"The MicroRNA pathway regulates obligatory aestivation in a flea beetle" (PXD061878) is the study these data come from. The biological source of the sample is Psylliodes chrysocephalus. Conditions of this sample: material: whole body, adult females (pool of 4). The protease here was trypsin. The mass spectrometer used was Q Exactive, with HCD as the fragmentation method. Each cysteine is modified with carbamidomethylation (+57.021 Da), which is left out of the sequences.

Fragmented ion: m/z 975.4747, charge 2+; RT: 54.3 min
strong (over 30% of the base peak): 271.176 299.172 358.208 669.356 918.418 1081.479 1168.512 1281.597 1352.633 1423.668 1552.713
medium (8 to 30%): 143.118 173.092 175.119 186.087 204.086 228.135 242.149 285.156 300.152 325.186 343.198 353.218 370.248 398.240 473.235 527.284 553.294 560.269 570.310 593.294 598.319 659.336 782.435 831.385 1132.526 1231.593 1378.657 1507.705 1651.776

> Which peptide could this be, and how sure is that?
1. AGGIVEAAISYSGDVSDPNK 99%

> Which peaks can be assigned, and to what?
b3 (186.087) | int GGI (228.135) | a4 (271.176) | b4 (299.172) | int AAIS (343.198) | y3 (358.208) | a5 (370.248) | b5 (398.240) | y4 (473.235) | b6 (527.284) | y5 (560.269) | b7 (598.319) | y6 (659.336) | b8 (669.356) | b9 (782.435) | y8 (831.385) | y9 (918.418) | y10 (1081.479) | y11 (1168.512) | y12 (1281.597) | y13 (1352.633) | y14 (1423.668) | y15 (1552.713) | y16 (1651.776)

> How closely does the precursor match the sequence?
Using the theoretical m/z of 975.4762, one obtains an error of -1.5 ppm.

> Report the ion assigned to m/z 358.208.
The annotation at m/z 358.208 is y3, which stands for the last 3 residues (PNK), charge 1+.

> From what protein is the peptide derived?
Pyruvate carboxylase (PSYICH_LOCUS11609, A0A9P0CYZ9), residues 702 to 721.